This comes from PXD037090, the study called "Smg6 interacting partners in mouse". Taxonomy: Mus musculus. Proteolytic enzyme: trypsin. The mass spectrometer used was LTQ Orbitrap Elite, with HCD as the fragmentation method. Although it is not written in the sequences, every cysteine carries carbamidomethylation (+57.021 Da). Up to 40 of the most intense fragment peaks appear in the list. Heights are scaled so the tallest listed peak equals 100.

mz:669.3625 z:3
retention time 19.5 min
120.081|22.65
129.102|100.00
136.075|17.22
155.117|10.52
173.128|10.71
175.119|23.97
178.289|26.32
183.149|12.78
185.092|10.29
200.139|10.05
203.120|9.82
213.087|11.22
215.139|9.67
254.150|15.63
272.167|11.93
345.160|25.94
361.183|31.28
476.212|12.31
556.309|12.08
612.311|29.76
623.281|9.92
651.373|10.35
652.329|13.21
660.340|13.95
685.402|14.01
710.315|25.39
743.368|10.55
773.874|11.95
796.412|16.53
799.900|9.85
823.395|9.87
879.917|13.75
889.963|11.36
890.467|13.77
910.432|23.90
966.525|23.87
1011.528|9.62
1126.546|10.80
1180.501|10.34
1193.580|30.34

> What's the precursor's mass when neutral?
That works out to 2005.066 Da: (m/z − 1.00728) × 3.

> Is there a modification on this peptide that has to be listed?
Yes - deamidation on N15.

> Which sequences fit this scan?
#1 KVACLIKPSVSISFN(deam)GER: 99%

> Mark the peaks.
120.081 immonium F; 175.119 y1; 345.160 internal-ACL; 361.183 y3; 476.212 y4; 623.281 y5; 652.329 y12-18(2+); 685.402 b6; 710.315 y6; 823.395 y7; 889.963 y16(2+); 890.467 y16(2+) iso1; 910.432 y8; 1193.580 y11